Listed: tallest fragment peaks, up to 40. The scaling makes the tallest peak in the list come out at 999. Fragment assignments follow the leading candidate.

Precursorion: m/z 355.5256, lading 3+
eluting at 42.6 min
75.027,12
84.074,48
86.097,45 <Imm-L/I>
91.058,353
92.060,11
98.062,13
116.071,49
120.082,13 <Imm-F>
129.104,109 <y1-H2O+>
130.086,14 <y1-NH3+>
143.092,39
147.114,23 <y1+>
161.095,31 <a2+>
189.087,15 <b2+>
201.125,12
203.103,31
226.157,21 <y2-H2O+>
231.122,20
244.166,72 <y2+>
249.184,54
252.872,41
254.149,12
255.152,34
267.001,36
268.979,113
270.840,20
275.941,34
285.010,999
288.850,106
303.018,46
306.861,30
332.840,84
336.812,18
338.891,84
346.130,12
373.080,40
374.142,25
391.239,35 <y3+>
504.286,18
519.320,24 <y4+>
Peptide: STEDIKFPK
Reliability: probable, 90%
Lower-ranked matches: none
Modifications: none; Matched intensity: 14%; Bonds covered: 5 of 8; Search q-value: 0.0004; Protein's organism: Streptococcus pneumoniae; Precursor neutral mass: 1063.555 Da; Residues the ladder does not order: S1-T2, E3-I5

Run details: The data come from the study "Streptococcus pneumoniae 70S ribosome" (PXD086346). In terms of species, the sample is from Streptococcus pneumoniae TIGR4. The sample: strain: TIGR4; material: purified 70S ribosome; genotype: wild type; extract: in-gel trypsin digest, three gel slices. Protein digestion was performed with trypsin. The instrument in this experiment was Q Exactive HF.